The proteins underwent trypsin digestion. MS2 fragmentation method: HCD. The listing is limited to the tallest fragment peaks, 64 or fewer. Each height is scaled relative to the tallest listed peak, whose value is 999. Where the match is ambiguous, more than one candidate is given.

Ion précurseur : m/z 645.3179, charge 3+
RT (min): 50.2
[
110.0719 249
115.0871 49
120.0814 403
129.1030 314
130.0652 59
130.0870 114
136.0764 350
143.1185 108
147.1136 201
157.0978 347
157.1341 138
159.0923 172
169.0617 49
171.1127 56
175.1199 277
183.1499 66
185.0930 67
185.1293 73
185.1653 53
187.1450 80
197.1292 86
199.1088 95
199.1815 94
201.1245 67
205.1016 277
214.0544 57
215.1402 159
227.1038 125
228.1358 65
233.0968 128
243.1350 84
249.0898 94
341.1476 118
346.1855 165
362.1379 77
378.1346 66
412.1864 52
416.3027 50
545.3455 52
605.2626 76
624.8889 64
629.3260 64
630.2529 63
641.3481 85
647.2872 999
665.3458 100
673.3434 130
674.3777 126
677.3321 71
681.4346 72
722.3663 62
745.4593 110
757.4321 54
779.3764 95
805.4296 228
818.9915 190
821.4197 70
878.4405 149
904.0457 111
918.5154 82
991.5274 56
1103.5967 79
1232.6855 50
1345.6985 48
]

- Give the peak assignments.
  129.1030 [y(1)-18] | 130.0870 [y(1)-17] | 147.1136 [y(1)] | 185.0930 [b(2)-64] | 249.0898 [b(2)] | 378.1346 [b(3)] | 416.3027 [y(3)] | 545.3455 [y(4)] | 605.2626 [b(5)] | 665.3458 [y(11)^2] | 674.3777 [y(5)] | 722.3663 [y(12)^2] | 805.4296 [y(6)] | 918.5154 [y(7)] | 1103.5967 [y(9)]

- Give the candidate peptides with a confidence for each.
  TM[+15.9949]EINPENAIMEELRK
Confidence in the match: very strong, 99%
Next best: nothing close

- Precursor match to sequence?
  Compared with the calculated m/z (645.3168), the error amounts to +1.7 ppm.

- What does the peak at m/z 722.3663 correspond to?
  The ion at m/z 722.3663 is y(12)^2, corresponding to the last 12 residues (NPENAIMEELRK), charge 2+.

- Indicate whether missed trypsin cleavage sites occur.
  1, after R15.

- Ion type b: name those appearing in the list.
  b2, b3 and b5.